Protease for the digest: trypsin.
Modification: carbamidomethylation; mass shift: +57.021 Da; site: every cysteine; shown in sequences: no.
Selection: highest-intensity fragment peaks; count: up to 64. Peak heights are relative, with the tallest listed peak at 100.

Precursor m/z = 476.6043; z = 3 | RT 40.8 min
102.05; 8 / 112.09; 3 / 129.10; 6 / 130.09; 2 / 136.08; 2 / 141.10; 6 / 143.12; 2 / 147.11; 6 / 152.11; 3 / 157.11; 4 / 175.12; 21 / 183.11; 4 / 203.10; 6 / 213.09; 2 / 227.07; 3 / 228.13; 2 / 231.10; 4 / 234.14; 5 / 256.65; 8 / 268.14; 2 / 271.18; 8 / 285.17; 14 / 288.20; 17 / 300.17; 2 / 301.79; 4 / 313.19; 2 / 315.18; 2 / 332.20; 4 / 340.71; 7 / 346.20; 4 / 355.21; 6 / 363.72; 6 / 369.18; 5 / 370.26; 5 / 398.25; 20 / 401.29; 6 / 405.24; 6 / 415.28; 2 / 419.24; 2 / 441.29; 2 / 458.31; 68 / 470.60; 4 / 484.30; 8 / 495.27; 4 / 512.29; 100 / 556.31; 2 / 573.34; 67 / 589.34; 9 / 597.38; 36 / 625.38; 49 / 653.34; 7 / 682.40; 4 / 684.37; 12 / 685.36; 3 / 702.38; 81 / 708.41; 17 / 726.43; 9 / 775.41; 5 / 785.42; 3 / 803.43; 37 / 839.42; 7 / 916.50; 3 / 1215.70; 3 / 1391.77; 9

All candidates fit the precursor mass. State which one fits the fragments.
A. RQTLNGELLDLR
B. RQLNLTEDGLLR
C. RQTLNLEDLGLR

Option B, RQLNLTEDGLLR. Matching the b and y ions to the spectrum gives 3 for A, 15 for B and 8 for C.

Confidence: 99%
Fragment ions: b4 = 512.29, y6 = 702.38, y4 = 458.31, y5 = 573.34, b5 = 625.38, y7 = 803.43, a5 = 597.38, y1 = 175.12, b3 = 398.25, b6-H2O = 708.41, y2 = 288.20, b2 = 285.17, y6-H2O = 684.37, b6 = 726.43, b4²⁺ = 256.65, a4 = 484.30, y2-NH3 = 271.18, y3 = 401.29, b6-NH3²⁺ = 355.21, TE-CO internal = 203.10, b6²⁺ = 363.72, a3 = 370.26, parent-H2O³⁺ = 470.60, TE internal = 231.10, b4-NH3 = 495.27, y1-H2O = 157.11, immonium R-NH3 = 112.09, y7-H2O = 785.42, y6-NH3 = 685.36, y5-NH3 = 556.31, b2-NH3 = 268.14, b7-H2O²⁺ = 419.24, LN internal = 228.13, TE-H2O internal = 213.09, b5²⁺ = 313.19